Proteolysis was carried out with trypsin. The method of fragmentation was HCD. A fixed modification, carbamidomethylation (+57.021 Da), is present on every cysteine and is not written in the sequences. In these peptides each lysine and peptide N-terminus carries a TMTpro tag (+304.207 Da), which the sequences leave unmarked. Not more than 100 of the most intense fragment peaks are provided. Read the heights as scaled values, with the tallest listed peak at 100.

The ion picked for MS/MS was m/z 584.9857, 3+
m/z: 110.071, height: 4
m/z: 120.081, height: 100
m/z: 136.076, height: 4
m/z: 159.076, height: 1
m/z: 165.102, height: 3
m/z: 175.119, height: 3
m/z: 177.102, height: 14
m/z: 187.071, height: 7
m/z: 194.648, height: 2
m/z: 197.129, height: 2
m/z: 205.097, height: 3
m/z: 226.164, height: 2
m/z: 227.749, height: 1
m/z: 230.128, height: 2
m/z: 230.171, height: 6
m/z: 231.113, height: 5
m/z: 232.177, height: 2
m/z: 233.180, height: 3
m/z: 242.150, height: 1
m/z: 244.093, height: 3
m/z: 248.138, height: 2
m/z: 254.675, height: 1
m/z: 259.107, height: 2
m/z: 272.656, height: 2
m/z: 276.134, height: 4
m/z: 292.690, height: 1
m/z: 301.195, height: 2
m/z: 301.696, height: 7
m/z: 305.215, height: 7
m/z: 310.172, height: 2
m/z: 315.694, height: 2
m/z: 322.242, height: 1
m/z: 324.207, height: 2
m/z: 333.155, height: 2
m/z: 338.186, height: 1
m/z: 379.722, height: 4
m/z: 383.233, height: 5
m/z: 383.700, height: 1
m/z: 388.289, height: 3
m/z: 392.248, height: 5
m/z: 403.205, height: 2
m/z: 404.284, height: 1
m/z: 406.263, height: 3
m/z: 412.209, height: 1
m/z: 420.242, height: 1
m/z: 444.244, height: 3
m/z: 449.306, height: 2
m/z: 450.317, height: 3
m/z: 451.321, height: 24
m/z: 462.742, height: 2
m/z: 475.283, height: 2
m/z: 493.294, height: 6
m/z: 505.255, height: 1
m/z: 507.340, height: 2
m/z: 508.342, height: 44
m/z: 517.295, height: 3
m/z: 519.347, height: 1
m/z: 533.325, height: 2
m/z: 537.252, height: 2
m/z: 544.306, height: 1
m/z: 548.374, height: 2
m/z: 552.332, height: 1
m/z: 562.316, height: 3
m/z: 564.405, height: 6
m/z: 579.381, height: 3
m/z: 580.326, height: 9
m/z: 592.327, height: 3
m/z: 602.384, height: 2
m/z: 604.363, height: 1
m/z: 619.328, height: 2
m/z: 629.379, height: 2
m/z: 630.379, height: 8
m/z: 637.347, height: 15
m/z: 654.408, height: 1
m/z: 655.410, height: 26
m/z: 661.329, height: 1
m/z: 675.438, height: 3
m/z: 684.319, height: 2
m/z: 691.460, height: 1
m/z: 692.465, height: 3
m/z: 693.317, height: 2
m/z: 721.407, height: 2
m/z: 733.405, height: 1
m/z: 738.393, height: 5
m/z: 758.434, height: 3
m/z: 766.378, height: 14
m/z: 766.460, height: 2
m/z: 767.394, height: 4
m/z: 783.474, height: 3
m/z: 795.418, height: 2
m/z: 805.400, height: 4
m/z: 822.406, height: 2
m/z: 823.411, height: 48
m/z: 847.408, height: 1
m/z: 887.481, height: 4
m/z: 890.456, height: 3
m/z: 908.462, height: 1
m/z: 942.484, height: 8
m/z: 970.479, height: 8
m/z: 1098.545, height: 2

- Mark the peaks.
  imm(F) at 120.081; int. GE-CO at 159.076; int. GF-CO at 177.102; int. GE at 187.071; int. GF at 205.097; y1++ at 226.164; int. GEG at 244.093; int. FQ-CO at 248.138; y2++ at 254.675; int. FQ at 276.134; whole tag at 305.215; int. GFQ at 333.155; b1+ at 392.248; y1+ at 451.321; b2-H2O+ at 475.283; b2+ at 493.294; y2+ at 508.342; a3+ at 552.332; b3-H2O+ at 562.316; b3+ at 580.326; b4+ at 637.347; y3+ at 655.410; y4+ at 783.474; a6+ at 795.418; b6-H2O+ at 805.400; b6+ at 823.411; a7+ at 942.484; b7+ at 970.479; b8+ at 1098.545

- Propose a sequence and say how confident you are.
  1. STSGEGFQFGK - 99%